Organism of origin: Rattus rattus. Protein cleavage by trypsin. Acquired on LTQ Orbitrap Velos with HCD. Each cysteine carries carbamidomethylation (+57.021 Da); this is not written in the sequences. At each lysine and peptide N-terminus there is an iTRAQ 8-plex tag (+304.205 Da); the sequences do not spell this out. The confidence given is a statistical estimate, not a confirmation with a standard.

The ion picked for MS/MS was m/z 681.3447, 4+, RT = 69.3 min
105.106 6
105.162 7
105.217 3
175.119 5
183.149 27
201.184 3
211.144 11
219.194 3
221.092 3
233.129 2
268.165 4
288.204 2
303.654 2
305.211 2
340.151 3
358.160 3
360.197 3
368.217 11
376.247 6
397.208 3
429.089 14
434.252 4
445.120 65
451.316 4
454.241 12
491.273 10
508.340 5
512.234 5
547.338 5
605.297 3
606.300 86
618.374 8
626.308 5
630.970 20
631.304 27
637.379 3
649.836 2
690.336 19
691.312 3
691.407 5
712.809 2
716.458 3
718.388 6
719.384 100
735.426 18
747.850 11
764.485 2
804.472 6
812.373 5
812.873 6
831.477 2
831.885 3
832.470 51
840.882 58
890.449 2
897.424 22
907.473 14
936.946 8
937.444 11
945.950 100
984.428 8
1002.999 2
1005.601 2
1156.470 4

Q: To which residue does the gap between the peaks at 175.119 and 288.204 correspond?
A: Spacing 113.085 -> leucine or isoleucine (L/I), residue mass 113.084.

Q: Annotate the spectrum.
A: y1 at 175.119; y2 at 288.204; y6 at 735.426; y6^2 at 368.217; y8 at 907.473; y8^2 at 454.241; y11^2 at 626.308; y12^2 at 690.336; y13^2 at 747.850; y14^2 at 812.373; y15^2 at 840.882; y16^2 at 897.424; y17^2 at 945.950; y17^3 at 630.970; b1 at 376.247; b2 at 491.273; b3 at 606.300; b4 at 719.384; b5 at 832.470; y8-17 at 890.449; y15-18^2 at 831.885; y17-18^2 at 936.946; y17-17^2 at 937.444; a5 at 804.472; LP-28 internal at 183.149; LP internal at 211.144; PLG internal at 268.165; PLGE internal at 397.208; PLGED internal at 512.234; intact tag at 305.211; y17^3 isotope at 631.304; y14^2 isotope at 812.873

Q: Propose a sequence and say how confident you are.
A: ADDLLPLGEDQTQDGDFGSRLR
Posterior probability: 0.99
Could also be: nothing close

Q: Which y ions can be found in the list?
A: y1, y2, y6, y8, y11, y12, y13, y14, y15, y16 and y17.

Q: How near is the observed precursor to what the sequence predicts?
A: Taking 681.3451 as the calculated m/z, the error equals -0.6 ppm.

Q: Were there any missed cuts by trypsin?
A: 1 (after R20).